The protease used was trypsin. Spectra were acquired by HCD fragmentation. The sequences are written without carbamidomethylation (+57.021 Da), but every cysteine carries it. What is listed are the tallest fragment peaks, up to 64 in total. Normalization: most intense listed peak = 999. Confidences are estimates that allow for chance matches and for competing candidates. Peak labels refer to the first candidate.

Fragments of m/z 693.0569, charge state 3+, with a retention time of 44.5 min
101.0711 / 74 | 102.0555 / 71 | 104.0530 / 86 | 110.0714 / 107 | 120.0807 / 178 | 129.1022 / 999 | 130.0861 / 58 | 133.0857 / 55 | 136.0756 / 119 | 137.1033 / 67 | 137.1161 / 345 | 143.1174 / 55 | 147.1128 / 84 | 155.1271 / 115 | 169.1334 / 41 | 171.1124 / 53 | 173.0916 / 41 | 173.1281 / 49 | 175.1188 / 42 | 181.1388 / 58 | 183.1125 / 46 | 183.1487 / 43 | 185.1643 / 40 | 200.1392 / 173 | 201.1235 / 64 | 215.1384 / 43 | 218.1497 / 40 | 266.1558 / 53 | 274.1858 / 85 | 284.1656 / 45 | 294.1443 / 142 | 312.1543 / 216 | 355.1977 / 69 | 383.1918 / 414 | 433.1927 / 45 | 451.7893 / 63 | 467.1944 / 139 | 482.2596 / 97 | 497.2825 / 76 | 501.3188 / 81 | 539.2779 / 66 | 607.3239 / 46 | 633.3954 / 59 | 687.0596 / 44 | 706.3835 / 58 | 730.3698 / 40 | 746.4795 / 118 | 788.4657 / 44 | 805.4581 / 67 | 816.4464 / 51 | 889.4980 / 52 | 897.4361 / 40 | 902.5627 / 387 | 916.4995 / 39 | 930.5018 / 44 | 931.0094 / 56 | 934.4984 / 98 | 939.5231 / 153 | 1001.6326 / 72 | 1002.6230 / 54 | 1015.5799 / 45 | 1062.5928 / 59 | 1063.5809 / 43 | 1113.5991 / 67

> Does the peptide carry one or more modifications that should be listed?
Modifications to report: none.

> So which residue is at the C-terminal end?
Lysine, K.

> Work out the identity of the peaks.
y1 +K (147.1128), y2 +A (218.1497), y3²⁺ +F (183.1125), y5 +QN (607.3239), y6 +V (706.3835), y7 +V (805.4581), y8 +E (934.4984), y9 +K (1062.5928), y17²⁺ (939.5231), b2 +AK (200.1392), b9 (916.4995), b10 +V (1015.5799), b17²⁺ (930.5018), y1-H2O (129.1022), y1-NH3 (130.0861), y2-NH3 (201.1235), y17-NH3²⁺ (931.0094), b3-NH3 (284.1656), parent-H2O³⁺ (687.0596), immonium Q (101.0711), immonium E (102.0555), immonium F (120.0807)

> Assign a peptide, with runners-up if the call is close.
AKTGTDKTLVKEVVQNFAK
ID confidence: very high
Alternatives: none

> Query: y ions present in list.
y1, y2, y3, y5, y6, y7, y8, y9 and y17.